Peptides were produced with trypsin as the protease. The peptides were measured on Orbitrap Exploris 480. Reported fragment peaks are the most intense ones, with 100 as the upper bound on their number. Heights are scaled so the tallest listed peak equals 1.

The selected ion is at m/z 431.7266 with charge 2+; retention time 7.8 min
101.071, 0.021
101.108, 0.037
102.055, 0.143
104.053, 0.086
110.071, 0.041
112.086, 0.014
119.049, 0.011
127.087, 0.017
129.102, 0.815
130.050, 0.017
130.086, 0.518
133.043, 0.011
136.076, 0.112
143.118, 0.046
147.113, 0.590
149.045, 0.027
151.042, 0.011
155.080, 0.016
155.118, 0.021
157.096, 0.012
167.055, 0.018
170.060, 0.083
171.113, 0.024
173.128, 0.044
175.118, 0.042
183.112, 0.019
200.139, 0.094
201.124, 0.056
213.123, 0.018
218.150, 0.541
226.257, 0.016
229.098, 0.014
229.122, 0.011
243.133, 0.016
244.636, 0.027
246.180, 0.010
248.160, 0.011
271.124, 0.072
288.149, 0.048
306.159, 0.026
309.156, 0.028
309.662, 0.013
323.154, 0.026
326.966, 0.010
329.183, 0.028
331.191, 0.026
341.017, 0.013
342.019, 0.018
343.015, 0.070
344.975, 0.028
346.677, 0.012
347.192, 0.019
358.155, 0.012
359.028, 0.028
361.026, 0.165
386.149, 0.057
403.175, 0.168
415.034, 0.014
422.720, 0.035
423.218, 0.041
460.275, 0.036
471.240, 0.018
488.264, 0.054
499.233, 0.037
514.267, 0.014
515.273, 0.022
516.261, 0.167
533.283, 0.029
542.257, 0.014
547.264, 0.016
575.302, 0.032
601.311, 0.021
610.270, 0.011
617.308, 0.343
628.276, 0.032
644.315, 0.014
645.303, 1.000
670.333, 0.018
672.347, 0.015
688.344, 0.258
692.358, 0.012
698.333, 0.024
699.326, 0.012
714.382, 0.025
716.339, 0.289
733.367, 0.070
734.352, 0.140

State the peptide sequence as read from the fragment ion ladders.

A neutral mass of 861.439 Da follows from the precursor at m/z 431.7266 with charge 2+.

y series, C-terminal end first, starting from the mass of water plus a proton (19.018):
y1 147.113: +128.095 = K
y2 218.150: +71.037 = A
y3 347.192: +129.042 = E
y4 460.275: +113.083 = L/I
y5 575.302: +115.027 = D
The gap from the last y ion to the whole peptide (MH+) is 287.14, which corresponds to possibly M + R, or T + W

b ions in order from the N-terminus, measured from a proton (1.007):
b2 288.149: +287.142 = possibly M + R, or T + W
b3 403.175: +115.026 = D
b4 516.261: +113.086 = L/I
b5 645.303: +129.042 = E
b6 716.339: +71.036 = A
Remainder from the last b ion to MH+ minus water: 128.10 = K

These steps get as far as [287.142 Da]DLEAK, leaving the gaps open. Any L could be I.

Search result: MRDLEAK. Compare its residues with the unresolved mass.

287.142 = MR (calculated 287.142)
The peptide's calculated mass is 861.438 Da.

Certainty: 0.99
What each peak is:
* 147.113 = y1
* 218.150 = y2
* 347.192 = y3
* 460.275 = y4
* 575.302 = y5
* 288.149 = b2
* 403.175 = b3
* 516.261 = b4
* 645.303 = b5
* 323.154 = b5++
* 716.339 = b6
* 129.102 = y1-H2O
* 130.086 = y1-NH3
* 200.139 = y2-H2O
* 201.124 = y2-NH3
* 329.183 = y3-H2O
* 714.382 = y6-NH3
* 271.124 = b2-NH3
* 386.149 = b3-NH3
* 499.233 = b4-NH3
* 628.276 = b5-NH3
* 698.333 = b6-H2O
* 488.264 = a4
* 617.308 = a5
* 688.344 = a6
* 422.720 = prec-H2O++
* 243.133 = internal LE
* 101.108 = immonium K
* 102.055 = immonium E
* 104.053 = immonium M
* 112.086 = immonium R-NH3